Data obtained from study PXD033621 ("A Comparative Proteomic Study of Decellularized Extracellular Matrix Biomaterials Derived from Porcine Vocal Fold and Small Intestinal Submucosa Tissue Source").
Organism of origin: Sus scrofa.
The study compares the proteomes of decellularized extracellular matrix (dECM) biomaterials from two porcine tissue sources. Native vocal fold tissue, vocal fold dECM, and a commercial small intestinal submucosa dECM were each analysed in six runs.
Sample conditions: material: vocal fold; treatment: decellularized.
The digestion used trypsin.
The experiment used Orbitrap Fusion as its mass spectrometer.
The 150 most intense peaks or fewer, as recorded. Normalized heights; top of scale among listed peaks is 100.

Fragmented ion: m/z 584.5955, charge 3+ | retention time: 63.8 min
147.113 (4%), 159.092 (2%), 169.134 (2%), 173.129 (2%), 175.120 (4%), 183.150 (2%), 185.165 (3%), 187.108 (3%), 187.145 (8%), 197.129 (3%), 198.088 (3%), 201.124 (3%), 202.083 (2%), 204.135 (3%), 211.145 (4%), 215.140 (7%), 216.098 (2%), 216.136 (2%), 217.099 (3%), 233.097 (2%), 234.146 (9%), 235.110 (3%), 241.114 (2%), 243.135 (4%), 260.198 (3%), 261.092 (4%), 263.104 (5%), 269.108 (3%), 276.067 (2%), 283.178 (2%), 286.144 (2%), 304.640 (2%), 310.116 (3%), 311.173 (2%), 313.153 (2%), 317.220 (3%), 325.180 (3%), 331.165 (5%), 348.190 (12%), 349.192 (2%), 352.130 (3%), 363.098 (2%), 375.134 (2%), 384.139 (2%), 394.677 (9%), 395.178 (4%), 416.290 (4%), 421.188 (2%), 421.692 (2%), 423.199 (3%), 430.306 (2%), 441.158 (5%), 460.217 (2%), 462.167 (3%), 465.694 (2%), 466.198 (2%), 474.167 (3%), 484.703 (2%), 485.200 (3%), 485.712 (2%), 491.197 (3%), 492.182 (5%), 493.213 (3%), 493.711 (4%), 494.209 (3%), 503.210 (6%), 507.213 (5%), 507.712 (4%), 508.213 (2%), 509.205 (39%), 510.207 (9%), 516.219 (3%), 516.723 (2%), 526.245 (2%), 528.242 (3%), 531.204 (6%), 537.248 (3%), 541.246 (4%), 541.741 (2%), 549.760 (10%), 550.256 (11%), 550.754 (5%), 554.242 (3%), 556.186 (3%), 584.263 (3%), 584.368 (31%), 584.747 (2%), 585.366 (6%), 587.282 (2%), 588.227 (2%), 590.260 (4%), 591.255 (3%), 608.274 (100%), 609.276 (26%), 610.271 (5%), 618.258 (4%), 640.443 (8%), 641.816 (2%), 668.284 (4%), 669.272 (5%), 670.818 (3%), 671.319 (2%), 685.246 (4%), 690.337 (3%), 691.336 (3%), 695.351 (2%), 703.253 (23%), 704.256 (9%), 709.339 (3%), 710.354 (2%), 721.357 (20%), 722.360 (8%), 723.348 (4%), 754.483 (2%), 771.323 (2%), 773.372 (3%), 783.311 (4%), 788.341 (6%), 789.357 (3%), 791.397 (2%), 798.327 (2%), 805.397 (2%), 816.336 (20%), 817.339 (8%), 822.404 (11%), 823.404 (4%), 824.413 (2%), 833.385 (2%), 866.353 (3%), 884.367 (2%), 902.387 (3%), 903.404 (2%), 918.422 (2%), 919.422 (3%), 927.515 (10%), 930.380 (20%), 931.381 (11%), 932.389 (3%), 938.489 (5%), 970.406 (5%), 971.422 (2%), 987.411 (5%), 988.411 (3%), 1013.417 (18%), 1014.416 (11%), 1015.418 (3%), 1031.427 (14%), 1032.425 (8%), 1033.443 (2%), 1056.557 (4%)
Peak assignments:
- y1, 147.11
- y2, 234.15
- y3, 348.19
- y4, 509.21
- y5, 608.27
- y5 2+, 304.64
- y6, 721.36
- y7, 822.40
- b2, 263.10
- b4, 531.20
- b5, 588.23
- b6, 703.25
- b6 2+, 352.13
- b7, 816.34
- b8, 930.38
- b8 2+, 465.69
- b9, 1031.43
- b9 2+, 516.22
- y2-H2O, 216.14
- y3-NH3, 331.17
- y4-H2O, 491.20
- y4-NH3, 492.18
- y5-H2O, 590.26
- y8-NH3, 919.42
- y8-NH3 2+, 460.22
- y12-H2O 2+, 670.82
- b6-H2O, 685.25
- b7-H2O, 798.33
- b9-H2O, 1013.42
- b9-H2O 2+, 507.21
- a2, 235.11
- a4, 503.21
- a7, 788.34
- a8, 902.39
- int(TI-CO), 187.15
- int(TI-H2O), 197.13
- int(NT-H2O), 198.09
- int(NS), 202.08
- int(TI), 215.14
- int(NT), 216.10
- int(VC[+58.0055]-CO), 233.10
- int(MH-CO), 241.11
- int(VC[+58.0055]), 261.09
- int(MH), 269.11
- int(C[+58.0055]N), 276.07
- int(HGD), 310.12
- int(C[+58.0055]NS), 363.10
- int(VC[+58.0055]N), 375.13
- int(HGDI), 423.20
- int(DMHG), 441.16
- int(VC[+58.0055]NS), 462.17
- y3 13C, 349.19
- b8 2+ 13C, 466.20
- b9-H2O 2+ 13C, 507.71
- b9-H2O 2+ 13C2, 508.21
- y4 13C, 510.21
- b9 2+ 13C, 516.72
- y5 13C, 609.28
- y12-H2O 2+ 13C, 671.32
- b6 13C, 704.26
- y6 13C, 722.36
- b7 13C, 817.34
- y7 13C, 823.40
- y7 13C2, 824.41
- b8 13C, 931.38
- b8 13C2, 932.39
- b9-H2O 13C, 1014.42
- b9-H2O 13C2, 1015.42
- b9 13C, 1032.43
Sequence: FDMHGDINTIVC[+58.0055]NSK
Reliability: firm
Mods: carboxymethylation on C12 | Calculated monoisotopic mass: 1750.7655 Da | Bonds covered: 12 of 14 | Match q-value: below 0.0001 | Precursor neutral mass: 1750.765 Da | Order not shown by the fragments: F1-D2, M3-H4